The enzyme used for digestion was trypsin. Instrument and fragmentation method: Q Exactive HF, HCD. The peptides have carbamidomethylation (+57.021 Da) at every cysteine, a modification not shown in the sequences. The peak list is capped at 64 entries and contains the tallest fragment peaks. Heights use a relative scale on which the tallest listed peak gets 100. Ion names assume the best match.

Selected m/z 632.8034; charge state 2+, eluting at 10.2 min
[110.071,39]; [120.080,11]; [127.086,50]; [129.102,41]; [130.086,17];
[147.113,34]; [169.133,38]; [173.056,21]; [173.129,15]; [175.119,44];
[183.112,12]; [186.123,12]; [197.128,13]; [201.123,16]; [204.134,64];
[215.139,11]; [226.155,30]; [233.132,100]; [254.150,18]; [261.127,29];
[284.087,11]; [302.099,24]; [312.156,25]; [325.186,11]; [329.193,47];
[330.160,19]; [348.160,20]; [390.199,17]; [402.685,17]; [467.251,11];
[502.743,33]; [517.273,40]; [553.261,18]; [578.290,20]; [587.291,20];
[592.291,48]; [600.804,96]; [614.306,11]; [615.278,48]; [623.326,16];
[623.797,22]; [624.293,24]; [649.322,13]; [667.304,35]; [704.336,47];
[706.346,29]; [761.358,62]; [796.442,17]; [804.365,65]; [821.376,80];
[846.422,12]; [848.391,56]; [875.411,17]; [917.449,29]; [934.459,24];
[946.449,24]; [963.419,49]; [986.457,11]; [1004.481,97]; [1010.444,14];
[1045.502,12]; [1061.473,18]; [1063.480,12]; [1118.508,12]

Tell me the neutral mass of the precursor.
In daltons, 1263.592, from (m/z − 1.00728) × 2.

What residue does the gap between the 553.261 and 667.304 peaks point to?
The separation is 114.043, consistent with asparagine (N) at residue mass 114.043.

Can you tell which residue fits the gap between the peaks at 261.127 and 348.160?
A difference of 87.033 is observed; it matches serine (S), residue mass 87.032.

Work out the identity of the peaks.
147.113 -> y1, 204.134 -> y2, 390.199 -> y4, 553.261 -> y5, 667.304 -> y6, 804.365 -> y7, 402.685 -> y7^2, 917.449 -> y8, 1004.481 -> y9, 502.743 -> y9^2, 261.127 -> b2, 348.160 -> b3, 875.411 -> b7, 1061.473 -> b9, 129.102 -> y1-H2O, 130.086 -> y1-NH3, 186.123 -> y2-H2O, 197.128 -> b2-CH4SO, 233.132 -> a2, 600.804 -> prec-CH4SO^2, 623.797 -> prec-H2O^2, 624.293 -> prec-NH3^2, 110.071 -> H immonium

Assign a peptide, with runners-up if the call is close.
M[Oxidation]ISLHNYGEGK
Estimated confidence: near certain, 99%
Another precursor seems to contribute: DGEDSGPYDGPR (2+, m/z 632.76): 173.056 -> b2, 175.119 -> y1, 302.099 -> b3, 329.193 -> y3, 704.336 -> y6, 761.358 -> y7, 848.391 -> y8, 963.419 -> y9